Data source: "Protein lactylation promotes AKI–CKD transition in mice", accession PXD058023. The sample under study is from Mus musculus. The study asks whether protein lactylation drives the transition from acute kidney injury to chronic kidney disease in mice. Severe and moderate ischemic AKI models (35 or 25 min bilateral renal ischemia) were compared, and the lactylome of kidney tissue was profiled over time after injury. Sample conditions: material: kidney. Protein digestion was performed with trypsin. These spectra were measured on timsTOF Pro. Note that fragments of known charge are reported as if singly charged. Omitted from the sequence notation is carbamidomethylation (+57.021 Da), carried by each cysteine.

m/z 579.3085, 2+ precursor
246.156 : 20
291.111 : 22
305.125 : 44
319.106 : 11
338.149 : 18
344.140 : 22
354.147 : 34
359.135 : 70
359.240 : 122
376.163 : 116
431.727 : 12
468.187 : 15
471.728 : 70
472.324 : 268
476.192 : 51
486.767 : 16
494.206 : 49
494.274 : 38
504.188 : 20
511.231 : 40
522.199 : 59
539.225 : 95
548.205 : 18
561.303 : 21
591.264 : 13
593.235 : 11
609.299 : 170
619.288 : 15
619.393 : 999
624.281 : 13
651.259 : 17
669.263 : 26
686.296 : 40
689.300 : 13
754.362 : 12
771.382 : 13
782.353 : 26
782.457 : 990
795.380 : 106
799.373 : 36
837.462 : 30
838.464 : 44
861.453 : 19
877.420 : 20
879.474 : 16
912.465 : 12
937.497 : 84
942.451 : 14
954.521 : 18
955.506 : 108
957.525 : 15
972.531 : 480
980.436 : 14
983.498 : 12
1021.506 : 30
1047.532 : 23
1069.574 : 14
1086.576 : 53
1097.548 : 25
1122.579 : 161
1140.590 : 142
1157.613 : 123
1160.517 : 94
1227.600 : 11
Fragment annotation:
- 246.16: y2
- 359.24: y3
- 472.32: y4
- 619.39: y5
- 782.46: y6
- 972.53: y7
- 486.77: y7(2+)
- 1086.58: y8
- 376.16: b3
- 539.23: b4
- 686.30: b5
- 799.37: b6
- 912.47: b7
- 983.50: b8
- 955.51: y7-17
- 359.14: b3-17
- 522.20: b4-17
- 669.26: b5-17
- 782.35: b6-17
- 511.23: a4
- 771.38: a6
- 1157.61: parent
- 305.13: internal NW(kyn)
- 354.15: internal W(kyn)Y
- 468.19: internal NW(kyn)Y
Proposed sequence: ANW(kyn)YFLLAR
Match probability: 0.90
Monoisotopic mass: 1156.6029 Da
Mass error: -0.4 ppm
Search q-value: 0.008
From protein: Medium-chain specific acyl-CoA dehydrogenase, mitochondrial (Acadm, P45952)
Residues: 198-206
Residues the ladder does not order: none